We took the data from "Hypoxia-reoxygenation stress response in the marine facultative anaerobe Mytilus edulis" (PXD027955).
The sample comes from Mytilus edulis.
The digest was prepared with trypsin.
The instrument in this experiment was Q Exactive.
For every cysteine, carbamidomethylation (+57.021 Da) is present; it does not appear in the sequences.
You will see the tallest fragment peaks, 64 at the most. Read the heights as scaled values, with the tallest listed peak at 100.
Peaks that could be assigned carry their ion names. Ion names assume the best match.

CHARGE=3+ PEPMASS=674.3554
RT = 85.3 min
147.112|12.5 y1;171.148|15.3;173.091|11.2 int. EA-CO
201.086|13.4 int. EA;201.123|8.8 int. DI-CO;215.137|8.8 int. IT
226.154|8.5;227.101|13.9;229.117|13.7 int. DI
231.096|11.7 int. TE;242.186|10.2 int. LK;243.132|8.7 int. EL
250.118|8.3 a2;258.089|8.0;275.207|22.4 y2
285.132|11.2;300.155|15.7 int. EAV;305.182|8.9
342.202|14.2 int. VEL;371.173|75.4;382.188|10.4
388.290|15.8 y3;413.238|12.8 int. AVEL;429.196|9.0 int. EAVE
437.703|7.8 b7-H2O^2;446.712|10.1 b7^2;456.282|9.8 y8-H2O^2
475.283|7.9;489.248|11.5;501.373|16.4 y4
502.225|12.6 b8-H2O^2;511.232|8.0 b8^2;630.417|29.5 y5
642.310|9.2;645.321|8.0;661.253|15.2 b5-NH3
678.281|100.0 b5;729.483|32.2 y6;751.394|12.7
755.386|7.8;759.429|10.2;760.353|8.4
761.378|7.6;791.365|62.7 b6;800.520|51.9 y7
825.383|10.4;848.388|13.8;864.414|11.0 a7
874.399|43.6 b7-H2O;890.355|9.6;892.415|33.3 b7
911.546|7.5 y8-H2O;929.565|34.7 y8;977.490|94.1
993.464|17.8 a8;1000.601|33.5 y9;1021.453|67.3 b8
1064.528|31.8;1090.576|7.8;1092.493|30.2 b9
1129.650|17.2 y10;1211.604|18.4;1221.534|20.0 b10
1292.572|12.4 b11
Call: NYREDITEAEAVELLKK, 0.99
Mods: none
Elemental formula: C88H145N23O31
Calculated mass: 2020.0477 Da
Intensity explained: 68%
Backbone bonds with an ion: 12 of 16
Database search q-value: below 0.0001
Protein: Proteasome subunit beta (MEDL_53670, A0A8S3UC60)
Protein's organism: Mytilus edulis
Observed mass: 2020.044 Da